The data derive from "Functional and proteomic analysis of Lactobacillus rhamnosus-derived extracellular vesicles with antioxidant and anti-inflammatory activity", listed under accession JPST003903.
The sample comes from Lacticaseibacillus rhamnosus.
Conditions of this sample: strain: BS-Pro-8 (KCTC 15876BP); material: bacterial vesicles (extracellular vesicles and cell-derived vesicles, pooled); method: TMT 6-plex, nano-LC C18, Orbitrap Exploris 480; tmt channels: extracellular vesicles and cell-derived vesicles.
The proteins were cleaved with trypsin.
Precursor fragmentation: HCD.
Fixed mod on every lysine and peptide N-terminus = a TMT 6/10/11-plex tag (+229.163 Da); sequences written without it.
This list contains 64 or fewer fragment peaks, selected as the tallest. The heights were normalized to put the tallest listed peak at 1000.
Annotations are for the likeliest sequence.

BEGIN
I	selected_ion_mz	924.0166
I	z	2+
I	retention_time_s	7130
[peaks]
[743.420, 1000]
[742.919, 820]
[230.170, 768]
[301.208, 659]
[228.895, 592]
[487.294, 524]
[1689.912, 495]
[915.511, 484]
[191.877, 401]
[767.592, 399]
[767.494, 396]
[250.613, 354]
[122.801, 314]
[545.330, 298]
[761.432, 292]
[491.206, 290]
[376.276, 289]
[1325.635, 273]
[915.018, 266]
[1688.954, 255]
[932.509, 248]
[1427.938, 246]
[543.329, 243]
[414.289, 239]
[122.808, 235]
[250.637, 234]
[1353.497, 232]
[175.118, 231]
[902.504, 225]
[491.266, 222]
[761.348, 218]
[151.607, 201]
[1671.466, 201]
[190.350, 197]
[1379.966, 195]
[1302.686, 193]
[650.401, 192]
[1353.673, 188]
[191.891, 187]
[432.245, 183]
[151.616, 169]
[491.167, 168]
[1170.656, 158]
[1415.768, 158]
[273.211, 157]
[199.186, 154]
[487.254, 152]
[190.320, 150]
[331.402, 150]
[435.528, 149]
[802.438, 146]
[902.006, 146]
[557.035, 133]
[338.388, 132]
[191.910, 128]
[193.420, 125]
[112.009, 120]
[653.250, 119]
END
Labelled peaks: 175.118 [y1 +R] | 802.438 [y7] | 915.511 [y8 +I] | 1302.686 [y12] | 1415.768 [y13 +L] | 301.208 [b1 +A] | 432.245 [b2 +M] | 545.330 [b3 +L] | 932.509 [b7] | 273.211 [a1] | 915.018 [precursor-H2O²⁺] | 230.170 [whole tag]
What it could be:
1) AMLGTTQITNAIVER 0.90
Modifications: only the fixed ones | Calculated monoisotopic mass: 1846.0185 Da | Intensity explained: 24% | Cleavages seen: 6 of 14 | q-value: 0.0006 | Residues whose order the peaks leave open: G4-Q7, T9-E14